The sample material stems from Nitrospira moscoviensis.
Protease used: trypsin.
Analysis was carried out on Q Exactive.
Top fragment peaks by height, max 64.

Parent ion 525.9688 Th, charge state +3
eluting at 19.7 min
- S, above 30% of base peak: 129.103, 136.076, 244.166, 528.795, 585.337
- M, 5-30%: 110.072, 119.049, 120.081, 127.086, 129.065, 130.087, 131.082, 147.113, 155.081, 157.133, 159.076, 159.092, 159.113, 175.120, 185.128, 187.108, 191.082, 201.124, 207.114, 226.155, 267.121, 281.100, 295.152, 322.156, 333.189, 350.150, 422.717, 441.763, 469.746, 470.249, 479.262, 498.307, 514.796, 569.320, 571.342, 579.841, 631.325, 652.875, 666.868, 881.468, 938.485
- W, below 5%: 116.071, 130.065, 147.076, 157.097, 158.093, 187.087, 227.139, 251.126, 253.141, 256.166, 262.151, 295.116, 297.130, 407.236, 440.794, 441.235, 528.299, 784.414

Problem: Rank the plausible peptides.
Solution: SSN(+0.98)RRIEIVLYPK
Confidence in the match: probable

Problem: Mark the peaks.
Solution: {"129.103": "y1-H2O", "130.087": "y1-NH3", "136.076": "Imm-Y", "147.076": "a2", "147.113": "y1", "226.155": "y2-H2O", "227.139": "y2-NH3", "244.166": "y2", "422.717": "b7++", "479.262": "b8++", "528.795": "b9++", "585.337": "b10++", "666.868": "b11++"}